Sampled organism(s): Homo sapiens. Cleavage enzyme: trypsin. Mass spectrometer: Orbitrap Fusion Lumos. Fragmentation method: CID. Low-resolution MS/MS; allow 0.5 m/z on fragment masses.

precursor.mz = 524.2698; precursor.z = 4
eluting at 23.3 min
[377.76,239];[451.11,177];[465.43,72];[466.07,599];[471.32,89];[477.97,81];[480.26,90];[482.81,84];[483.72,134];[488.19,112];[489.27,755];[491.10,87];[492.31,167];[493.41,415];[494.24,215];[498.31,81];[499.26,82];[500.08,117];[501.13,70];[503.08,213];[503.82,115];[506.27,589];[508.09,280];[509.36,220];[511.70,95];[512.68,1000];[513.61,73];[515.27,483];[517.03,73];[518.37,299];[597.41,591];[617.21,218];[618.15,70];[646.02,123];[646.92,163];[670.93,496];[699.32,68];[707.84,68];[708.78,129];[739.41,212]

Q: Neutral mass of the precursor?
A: Taking the proton mass 1.00728 off the m/z and then multiplying by 4 gives 2093.050 Da.

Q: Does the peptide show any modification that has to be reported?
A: Yes, it has a TMTpro tag on the N-terminus.

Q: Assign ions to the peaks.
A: 377.76 (b(4)++); 451.11 (b(5)++ or y(9)++); 489.27 (b(2)); 493.41 (y(13)+++); 503.08 (y(5)); 597.41 (y(11)++); 617.21 (b(3)); 618.15 (b(3) isotope); 670.93 (y(12)++); 739.41 (y(13)++)

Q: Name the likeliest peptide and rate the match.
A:
1. [+304.2071]-SPQHFHRPGNEPSSGR	0.90

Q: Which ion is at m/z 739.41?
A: Peak at m/z 739.41, assigned y(13)++: the last 13 residues (HFHRPGNEPSSGR), charge 2+.